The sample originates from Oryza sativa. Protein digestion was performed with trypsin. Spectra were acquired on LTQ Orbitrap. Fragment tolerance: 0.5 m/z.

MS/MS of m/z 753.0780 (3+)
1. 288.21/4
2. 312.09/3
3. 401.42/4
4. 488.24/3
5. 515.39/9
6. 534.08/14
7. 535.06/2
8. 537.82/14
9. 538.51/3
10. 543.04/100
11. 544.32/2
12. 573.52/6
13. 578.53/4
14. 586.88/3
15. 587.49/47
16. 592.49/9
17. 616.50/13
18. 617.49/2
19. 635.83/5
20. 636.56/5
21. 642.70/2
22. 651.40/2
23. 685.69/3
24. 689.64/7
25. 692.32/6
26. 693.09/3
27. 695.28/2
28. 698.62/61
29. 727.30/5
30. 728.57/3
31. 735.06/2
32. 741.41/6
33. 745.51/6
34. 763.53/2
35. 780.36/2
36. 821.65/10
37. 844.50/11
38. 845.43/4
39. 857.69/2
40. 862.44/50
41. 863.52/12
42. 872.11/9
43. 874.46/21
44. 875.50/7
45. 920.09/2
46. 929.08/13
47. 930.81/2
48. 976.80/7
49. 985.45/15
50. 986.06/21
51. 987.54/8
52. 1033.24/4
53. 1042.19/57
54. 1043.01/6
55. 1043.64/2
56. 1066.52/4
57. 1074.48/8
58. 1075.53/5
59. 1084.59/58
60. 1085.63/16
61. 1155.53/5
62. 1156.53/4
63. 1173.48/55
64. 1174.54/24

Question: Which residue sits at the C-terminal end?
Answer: Arginine [R].

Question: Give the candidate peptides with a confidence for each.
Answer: EAGVHGLVVPDVPLEETNILR
Est. probability: 99%

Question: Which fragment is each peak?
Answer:
288.21 y(2)
401.42 y(3)
515.39 y(4)
537.82 b(11)^2
543.04 y(9)^2
587.49 b(12)^2
592.49 y(10)^2
616.50 y(5)
617.49 y(5) 13C
635.83 b(13)^2
692.32 b(14)^2
698.62 y(12)^2
745.51 y(6)
763.53 b(8)
821.65 b(16)^2
844.50 b(9)-18
845.43 b(9)-18 13C
862.44 b(9)
863.52 b(9) 13C
872.11 b(17)^2
874.46 y(7)
875.50 y(7) 13C
929.08 b(18)^2
985.45 b(19)^2
987.54 y(8)
1042.19 b(20)^2
1066.52 y(9)-18
1074.48 b(11)
1075.53 b(11) 13C
1084.59 y(9)
1085.63 y(9) 13C
1173.48 b(12)
1174.54 b(12) 13C

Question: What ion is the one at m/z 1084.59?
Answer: The ion y(9) accounts for m/z 1084.59: the last 9 residues (PLEETNILR), charge 1+.